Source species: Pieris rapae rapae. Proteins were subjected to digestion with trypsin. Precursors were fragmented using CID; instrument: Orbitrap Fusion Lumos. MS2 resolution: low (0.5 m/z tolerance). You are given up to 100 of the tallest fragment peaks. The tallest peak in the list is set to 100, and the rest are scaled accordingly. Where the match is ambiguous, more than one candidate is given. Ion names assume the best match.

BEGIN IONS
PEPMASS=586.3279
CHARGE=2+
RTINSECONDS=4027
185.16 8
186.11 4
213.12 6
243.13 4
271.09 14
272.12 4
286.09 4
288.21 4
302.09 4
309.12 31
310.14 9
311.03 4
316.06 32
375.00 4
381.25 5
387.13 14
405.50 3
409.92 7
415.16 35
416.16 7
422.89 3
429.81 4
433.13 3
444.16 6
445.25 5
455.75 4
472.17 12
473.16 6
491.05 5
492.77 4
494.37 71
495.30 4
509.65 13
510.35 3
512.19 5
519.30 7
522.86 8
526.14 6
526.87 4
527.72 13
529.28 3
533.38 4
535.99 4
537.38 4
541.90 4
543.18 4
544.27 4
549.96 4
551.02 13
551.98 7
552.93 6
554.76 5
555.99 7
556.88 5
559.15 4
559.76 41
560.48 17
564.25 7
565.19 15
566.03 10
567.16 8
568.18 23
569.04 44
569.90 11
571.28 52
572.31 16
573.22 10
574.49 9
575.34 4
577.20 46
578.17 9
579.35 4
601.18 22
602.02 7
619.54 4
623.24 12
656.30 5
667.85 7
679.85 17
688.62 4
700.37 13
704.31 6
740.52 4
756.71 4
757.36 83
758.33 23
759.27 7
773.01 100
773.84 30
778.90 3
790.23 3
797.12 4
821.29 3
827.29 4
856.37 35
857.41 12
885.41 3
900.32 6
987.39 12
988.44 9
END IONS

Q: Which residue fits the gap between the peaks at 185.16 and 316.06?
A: For a gap of 130.90, the match is methionine (M), with residue mass 131.04.

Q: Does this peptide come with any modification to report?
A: No modifications to list.

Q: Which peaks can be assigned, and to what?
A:
571.28 y5
700.37 y6 +E
757.36 y7 +G
856.37 y8 +V
987.39 y9 +M
494.37 y9^2+
551.02 y10^2+ +L
185.16 b2 +AL
316.06 b3 +M
415.16 b4 +V
472.17 b5 +G
601.18 b6 +E
271.09 y2-NH3
387.13 y3 or a4
577.20 precursor-H2O^2+
416.16 b4 isotope
572.31 y5 isotope
602.02 b6 isotope
758.33 y7 isotope
857.41 y8 isotope
988.44 y9 isotope

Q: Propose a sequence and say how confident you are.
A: ALMVGEPSVLR
ID confidence: 0.99

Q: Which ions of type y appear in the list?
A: y5, y6, y7, y8, y9 and y10.

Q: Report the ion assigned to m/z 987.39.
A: m/z: 987.39 | Ion: y9 | Description: the last 9 residues (MVGEPSVLR), charge 1+